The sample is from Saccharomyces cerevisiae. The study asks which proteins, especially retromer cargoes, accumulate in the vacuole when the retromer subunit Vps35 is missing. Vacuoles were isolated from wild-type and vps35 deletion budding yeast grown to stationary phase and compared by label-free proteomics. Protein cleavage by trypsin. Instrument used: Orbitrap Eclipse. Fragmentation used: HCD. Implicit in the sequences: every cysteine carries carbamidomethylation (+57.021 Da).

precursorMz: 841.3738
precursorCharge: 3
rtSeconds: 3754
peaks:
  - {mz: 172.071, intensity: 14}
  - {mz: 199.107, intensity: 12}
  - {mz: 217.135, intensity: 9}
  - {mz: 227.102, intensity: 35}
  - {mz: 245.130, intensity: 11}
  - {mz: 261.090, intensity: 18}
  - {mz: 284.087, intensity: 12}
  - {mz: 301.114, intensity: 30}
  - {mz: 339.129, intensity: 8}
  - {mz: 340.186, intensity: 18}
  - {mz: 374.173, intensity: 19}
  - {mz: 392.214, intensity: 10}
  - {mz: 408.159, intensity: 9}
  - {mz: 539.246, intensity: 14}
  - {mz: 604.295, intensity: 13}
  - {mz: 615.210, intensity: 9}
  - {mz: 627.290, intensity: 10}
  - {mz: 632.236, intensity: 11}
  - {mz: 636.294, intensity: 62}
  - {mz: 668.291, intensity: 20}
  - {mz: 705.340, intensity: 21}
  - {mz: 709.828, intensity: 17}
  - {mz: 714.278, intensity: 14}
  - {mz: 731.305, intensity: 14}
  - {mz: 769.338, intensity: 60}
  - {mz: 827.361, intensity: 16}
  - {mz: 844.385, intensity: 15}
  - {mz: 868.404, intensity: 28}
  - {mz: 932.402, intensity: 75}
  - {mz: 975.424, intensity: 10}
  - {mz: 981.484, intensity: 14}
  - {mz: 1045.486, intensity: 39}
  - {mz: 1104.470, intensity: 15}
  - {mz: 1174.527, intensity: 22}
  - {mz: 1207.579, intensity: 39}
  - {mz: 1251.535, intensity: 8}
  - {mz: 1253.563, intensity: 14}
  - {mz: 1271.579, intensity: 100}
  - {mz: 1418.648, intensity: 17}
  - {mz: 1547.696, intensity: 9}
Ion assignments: 172.071 b2, 199.107 int(PE-CO), 217.135 int(LM-CO), 227.102 int(PE), 245.130 int(LM), 261.090 int(EM), 284.087 b3-NH3, 301.114 b3, 340.186 int(PEL), 374.173 int(LME), 392.214 y4, 408.159 int(MEF), 539.246 y5, 604.295 y6-CH4SO, 615.210 b6-NH3, 627.290 y11-H2O++, 632.236 b6, 636.294 y11++, 668.291 y6, 705.340 y7-CH4SO, 709.828 y12++, 714.278 b7-NH3, 731.305 b7, 769.338 y7, 827.361 b8-NH3, 844.385 b8, 868.404 y8-CH4SO, 932.402 y8, 975.424 b9, 981.484 y9-CH4SO, 1045.486 y9, 1104.470 b10, 1174.527 y10, 1207.579 y11-CH4SO, 1251.535 b11, 1253.563 y11-H2O, 1271.579 y11, 1418.648 y12, 1547.696 y13
Sequence: GNEMAEVLMEFPELYTEM[Oxidation]SGTK - 99%
Theoretical neutral mass: 2521.1063 Da
Error: -2.7 ppm
Bond coverage: 15 of 21
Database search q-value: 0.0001
From protein: V-type proton ATPase catalytic subunit A (VMA1, P17255)
Location: 742-763